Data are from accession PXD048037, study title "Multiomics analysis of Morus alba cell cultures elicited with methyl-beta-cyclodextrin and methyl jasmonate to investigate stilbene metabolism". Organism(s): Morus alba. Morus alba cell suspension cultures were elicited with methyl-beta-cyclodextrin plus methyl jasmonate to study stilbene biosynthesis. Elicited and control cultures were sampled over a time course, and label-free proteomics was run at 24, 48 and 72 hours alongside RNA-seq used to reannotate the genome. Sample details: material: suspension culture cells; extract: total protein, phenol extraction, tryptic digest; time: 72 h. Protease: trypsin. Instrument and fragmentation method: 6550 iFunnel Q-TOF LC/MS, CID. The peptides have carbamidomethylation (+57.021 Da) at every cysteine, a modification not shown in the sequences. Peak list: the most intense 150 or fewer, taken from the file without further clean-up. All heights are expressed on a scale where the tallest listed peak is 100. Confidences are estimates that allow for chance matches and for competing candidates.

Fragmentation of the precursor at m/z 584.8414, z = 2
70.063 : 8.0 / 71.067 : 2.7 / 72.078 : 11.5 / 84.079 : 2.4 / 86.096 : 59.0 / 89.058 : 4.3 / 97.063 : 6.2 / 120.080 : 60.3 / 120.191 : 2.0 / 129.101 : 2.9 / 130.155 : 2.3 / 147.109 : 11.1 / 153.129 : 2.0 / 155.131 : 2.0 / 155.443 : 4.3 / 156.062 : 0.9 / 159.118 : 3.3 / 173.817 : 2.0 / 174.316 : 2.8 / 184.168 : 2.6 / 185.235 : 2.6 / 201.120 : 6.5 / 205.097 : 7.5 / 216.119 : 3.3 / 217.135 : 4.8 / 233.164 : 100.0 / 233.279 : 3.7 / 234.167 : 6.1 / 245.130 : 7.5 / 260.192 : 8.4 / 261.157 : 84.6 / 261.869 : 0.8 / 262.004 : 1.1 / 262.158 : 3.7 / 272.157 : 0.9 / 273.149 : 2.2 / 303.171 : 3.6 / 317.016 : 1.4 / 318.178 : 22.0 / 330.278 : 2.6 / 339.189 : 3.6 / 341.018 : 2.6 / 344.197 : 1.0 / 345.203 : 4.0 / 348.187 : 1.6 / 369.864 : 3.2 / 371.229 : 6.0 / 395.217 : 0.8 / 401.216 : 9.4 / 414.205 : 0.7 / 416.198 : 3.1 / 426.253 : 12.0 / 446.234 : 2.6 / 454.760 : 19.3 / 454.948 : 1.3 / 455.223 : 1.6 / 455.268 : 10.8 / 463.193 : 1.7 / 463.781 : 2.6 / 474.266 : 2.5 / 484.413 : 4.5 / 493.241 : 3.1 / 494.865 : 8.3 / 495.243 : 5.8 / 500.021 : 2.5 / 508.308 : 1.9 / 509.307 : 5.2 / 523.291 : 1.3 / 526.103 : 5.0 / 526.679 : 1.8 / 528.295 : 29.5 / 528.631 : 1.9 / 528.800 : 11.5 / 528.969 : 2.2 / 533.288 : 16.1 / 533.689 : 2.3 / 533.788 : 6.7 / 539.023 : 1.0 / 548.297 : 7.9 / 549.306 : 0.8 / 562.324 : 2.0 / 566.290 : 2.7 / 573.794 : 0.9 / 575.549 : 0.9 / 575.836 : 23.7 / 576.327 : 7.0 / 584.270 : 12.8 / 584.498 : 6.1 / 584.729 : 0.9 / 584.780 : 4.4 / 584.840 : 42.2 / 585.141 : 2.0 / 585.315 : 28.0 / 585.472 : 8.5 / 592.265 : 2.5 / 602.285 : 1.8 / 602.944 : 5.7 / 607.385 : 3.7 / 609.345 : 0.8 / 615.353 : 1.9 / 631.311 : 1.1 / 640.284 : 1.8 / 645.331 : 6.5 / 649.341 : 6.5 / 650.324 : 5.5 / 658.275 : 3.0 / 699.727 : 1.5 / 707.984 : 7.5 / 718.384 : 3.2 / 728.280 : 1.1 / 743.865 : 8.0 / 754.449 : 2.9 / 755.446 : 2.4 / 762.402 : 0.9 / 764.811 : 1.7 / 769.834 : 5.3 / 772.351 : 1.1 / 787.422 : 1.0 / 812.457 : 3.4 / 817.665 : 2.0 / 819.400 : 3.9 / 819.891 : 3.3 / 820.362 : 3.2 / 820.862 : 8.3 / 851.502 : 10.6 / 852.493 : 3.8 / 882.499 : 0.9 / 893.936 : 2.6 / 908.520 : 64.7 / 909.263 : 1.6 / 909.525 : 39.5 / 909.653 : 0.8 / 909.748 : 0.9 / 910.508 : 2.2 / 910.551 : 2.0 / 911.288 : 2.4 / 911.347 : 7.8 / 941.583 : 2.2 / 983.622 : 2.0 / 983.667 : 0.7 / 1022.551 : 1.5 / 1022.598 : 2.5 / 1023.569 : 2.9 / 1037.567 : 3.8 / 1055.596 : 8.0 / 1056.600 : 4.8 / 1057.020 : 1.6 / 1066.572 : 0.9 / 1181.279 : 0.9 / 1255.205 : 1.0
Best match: LFGPFVTFLK
How sure: confident
Chemical formula: C61H89N11O12
Explained intensity: 64%
Source protein: Glutathione S-transferase (L484_025426, W9RCX8)
Ions assigned: [(147.109, "y1"), (260.192, "y2"), (508.308, "y4"), (607.385, "y5"), (754.449, "y6"), (851.502, "y7"), (426.253, "y7²⁺"), (908.520, "y8"), (454.760, "y8²⁺"), (1055.596, "y9"), (528.295, "y9²⁺"), (261.157, "b2"), (318.178, "b3"), (762.402, "b7"), (1022.551, "b9"), (129.101, "y1-H2O"), (1037.567, "y9-H2O"), (233.164, "a2"), (575.836, "parent-H2O²⁺"), (576.327, "parent-NH3²⁺"), (584.840, "parent²⁺"), (201.120, "int VT"), (205.097, "int FG"), (344.197, "int PFV"), (348.187, "int FVT"), (401.216, "int GPFV"), (70.063, "immonium P"), (72.078, "immonium V"), (86.096, "immonium L/I"), (120.080, "immonium F"), (234.167, "a2 iso1"), (262.158, "b2 iso1"), (528.800, "y9²⁺ iso1"), (755.446, "y6 iso1"), (909.525, "y8 iso1"), (1056.600, "y9 iso1")]